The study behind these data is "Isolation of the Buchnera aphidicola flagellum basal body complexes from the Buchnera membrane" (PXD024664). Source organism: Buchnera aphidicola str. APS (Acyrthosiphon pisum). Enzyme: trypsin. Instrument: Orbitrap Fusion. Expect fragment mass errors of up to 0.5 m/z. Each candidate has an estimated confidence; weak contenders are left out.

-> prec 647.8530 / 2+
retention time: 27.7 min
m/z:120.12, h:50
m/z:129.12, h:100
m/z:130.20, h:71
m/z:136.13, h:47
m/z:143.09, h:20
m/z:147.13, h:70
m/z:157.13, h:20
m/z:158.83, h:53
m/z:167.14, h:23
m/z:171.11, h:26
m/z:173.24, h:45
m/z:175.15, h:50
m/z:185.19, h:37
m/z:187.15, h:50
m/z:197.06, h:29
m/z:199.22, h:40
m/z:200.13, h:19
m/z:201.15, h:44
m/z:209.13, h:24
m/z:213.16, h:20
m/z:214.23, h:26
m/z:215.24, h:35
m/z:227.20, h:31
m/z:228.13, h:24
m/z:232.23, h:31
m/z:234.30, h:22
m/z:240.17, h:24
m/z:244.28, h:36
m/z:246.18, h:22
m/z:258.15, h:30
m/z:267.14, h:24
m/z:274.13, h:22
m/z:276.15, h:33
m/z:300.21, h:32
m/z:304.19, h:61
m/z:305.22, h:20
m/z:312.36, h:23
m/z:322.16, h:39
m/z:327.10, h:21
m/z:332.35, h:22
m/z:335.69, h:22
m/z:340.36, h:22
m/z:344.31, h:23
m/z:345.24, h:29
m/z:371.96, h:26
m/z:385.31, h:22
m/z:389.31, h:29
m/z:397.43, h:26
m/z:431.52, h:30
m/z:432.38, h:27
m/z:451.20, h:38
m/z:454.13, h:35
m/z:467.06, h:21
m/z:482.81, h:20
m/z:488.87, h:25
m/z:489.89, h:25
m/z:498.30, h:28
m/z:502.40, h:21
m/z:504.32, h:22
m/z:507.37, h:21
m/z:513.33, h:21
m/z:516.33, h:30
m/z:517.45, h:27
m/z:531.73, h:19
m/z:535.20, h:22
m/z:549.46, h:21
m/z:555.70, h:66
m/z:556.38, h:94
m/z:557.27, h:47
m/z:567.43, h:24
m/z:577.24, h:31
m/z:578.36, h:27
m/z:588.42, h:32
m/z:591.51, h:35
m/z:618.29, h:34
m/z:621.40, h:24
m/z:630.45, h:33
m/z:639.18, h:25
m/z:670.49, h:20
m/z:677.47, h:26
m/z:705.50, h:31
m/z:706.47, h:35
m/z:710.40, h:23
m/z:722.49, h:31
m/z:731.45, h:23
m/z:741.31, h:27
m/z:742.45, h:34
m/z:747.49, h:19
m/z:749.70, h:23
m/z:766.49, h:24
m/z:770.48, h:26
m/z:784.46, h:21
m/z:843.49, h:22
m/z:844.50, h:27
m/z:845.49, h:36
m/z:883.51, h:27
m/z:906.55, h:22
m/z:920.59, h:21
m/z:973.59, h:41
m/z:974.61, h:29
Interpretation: IAHELLNDLEK
Confidence in the match: near certain
Mods: none | Formula: C57H95N15O19 | Matched intensity: 23% | Cleavages seen: 10 of 10 | Stretches of unproven order: none
Fragment annotation: 129.12 -> y1-18 | 147.13 -> y1 | 157.13 -> a2 | 167.14 -> b2-18 | 185.19 -> b2 | 276.15 -> y2 | 304.19 -> b3-18 | 322.16 -> b3 | 389.31 -> y3 | 451.20 -> b4 | 504.32 -> y4 | 591.51 -> y10^2 | 618.29 -> y5 | 677.47 -> b6 | 731.45 -> y6 | 844.50 -> y7 | 906.55 -> b8 | 973.59 -> y8 | 974.61 -> y8 isotope